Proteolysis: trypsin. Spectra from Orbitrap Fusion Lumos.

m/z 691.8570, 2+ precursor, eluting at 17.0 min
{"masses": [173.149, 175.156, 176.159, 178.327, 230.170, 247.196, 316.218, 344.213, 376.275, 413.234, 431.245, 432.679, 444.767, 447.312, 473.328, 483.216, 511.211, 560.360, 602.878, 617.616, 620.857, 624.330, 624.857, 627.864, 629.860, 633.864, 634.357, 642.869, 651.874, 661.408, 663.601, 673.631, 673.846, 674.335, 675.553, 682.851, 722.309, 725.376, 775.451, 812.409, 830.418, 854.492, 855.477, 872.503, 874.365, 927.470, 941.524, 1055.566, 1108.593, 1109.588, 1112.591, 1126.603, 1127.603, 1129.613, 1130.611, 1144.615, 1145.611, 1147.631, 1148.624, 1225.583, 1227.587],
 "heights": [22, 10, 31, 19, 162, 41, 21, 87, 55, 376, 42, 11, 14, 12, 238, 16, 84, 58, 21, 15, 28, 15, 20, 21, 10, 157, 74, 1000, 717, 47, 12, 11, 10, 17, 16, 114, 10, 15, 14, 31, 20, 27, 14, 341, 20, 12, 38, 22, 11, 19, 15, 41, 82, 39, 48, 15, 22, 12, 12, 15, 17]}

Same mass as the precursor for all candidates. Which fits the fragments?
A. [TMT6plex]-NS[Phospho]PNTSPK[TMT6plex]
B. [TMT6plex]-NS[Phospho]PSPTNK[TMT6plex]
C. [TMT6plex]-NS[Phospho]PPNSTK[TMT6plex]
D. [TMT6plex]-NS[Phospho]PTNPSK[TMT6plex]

A
Per candidate, the matched b and y ions number 9 for A, 5 for B, 5 for C and 6 for D.

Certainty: 99%
Labelled peaks:
ion	m/z
tag ion	230.170
a1	316.218
b1	344.213
y1	376.275
b2-H3PO4	413.234
y2	473.328
a2	483.216
b2	511.211
y3	560.360
b4-H3PO4	624.330
p-H3PO4^2	642.869
y4	661.408
p-H2O^2	682.851
b4	722.309
b5-H3PO4	725.376
y5	775.451
b6-H3PO4	812.409
y6-H2O	854.492
y6-NH3	855.477
y6	872.503
y7-H3PO4	941.524